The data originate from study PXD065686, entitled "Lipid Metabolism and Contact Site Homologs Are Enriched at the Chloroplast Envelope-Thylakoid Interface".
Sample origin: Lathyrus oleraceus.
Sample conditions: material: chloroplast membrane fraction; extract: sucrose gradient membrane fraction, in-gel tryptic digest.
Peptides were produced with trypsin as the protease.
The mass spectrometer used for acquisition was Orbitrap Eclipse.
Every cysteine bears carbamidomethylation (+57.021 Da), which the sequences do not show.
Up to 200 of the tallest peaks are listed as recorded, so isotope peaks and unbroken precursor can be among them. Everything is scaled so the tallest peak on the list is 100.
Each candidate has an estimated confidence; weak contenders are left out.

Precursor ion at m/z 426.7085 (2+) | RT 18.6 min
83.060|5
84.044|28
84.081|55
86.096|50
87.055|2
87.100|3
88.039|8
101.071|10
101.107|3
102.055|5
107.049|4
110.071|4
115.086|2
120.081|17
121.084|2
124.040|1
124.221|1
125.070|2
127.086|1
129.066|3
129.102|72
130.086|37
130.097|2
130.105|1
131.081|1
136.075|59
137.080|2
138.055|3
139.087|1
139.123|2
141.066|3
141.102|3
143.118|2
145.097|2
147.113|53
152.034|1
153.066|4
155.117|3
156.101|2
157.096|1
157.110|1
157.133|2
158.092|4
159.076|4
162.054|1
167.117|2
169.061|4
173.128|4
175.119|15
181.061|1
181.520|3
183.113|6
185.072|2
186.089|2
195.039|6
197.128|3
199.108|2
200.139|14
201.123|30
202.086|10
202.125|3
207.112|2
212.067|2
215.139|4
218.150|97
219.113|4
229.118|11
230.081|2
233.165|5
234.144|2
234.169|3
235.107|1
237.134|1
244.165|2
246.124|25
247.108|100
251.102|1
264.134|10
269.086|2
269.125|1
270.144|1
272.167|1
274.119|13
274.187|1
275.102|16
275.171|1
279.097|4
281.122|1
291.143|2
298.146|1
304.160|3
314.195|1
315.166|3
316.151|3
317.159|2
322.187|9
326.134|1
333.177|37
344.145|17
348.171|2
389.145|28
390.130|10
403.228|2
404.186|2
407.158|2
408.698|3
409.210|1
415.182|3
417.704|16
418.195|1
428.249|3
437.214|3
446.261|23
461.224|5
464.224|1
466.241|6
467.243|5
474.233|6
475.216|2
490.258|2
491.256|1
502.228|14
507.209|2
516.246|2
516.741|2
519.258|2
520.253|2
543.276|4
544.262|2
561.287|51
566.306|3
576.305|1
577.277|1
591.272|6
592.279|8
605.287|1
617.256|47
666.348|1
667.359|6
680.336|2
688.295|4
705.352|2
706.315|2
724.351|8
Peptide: QYDLDAK 99%
Mods: none
Monoisotopic mass: 851.4025 Da
Matched intensity: 67%
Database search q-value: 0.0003
Protein: Uncharacterized protein (KIW84_010002, A0A9D4YP09)
Protein's organism: Pisum sativum
Measured neutral mass: 851.402 Da
Order not fixed by the main ion series: none
Fragment assignments:
147.113 y1
218.150 y2
333.177 y3
446.261 y4
561.287 y5
724.351 y6
407.158 b3
129.102 y1-18
130.086 y1-17
200.139 y2-18
201.123 y2-17
315.166 y3-18
316.151 y3-17
428.249 y4-18
543.276 y5-18
544.262 y5-17
274.119 b2-18
275.102 b2-17
389.145 b3-18
390.130 b3-17
502.228 b4-18
617.256 b5-18
688.295 b6-18
101.071 a1
264.134 a2
417.704 precursor-18^2
418.195 precursor-17^2
229.118 internal DL
251.102 internal YD-28
279.097 internal YD
344.145 internal DLD
415.182 internal DLDA
507.209 internal YDLD
84.044 Q-17 immonium
84.081 K-17 immonium
86.096 L/I immonium
88.039 D immonium
101.107 K immonium
136.075 Y immonium
87.100 L/I immonium M+1
130.105 y1-18 M+1
137.080 Y immonium M+1
202.125 y2-17 M+1